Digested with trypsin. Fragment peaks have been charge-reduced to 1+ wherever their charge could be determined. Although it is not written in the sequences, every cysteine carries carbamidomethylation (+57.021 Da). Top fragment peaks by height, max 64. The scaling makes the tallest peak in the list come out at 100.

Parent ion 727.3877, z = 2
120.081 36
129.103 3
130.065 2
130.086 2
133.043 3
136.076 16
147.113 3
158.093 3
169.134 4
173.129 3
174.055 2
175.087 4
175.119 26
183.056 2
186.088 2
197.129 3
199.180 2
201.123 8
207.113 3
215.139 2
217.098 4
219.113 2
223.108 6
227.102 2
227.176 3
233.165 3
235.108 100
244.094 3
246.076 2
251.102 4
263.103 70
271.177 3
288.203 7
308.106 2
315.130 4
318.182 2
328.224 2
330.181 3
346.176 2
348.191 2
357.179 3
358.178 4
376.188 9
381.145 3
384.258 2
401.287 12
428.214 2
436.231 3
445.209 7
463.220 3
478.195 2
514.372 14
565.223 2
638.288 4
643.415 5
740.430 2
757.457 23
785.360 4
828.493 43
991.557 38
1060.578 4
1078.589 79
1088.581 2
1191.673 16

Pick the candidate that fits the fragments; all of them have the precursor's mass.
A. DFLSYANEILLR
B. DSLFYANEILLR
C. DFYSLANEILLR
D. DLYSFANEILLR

A, sequence DFLSYANEILLR. Matched b and y ions by option: 13 for A, 9 for B, 9 for C and 7 for D.

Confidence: 99%
Ions assigned: a2 235.108 | y9 1078.589 | b2 263.103 | y7 828.493 | y8 991.557 | immonium F 120.081 | y1 175.119 | y6 757.457 | immonium Y 136.076 | y10 1191.673 | y4 514.372 | y3 401.287 | b3 376.188 | internal LS 201.123 | b4-H2O 445.209 | y2 288.203 | internal SY-CO 223.108 | y5 643.415 | y9-H2O 1060.578 | internal ANE 315.130 | internal SY 251.102 | b3-H2O 358.178 | internal NE 244.094 | y2-NH3 271.177 | b4 463.220 | internal LS-CO 173.129 | internal NEI 357.179 | internal IL 227.176 | y1-NH3 158.093 | y3-NH3 384.258 | a3 348.191 | internal AN 186.088 | internal ANEI 428.214 | internal IL-CO 199.180 | y6-NH3 740.430 | internal YANE 478.195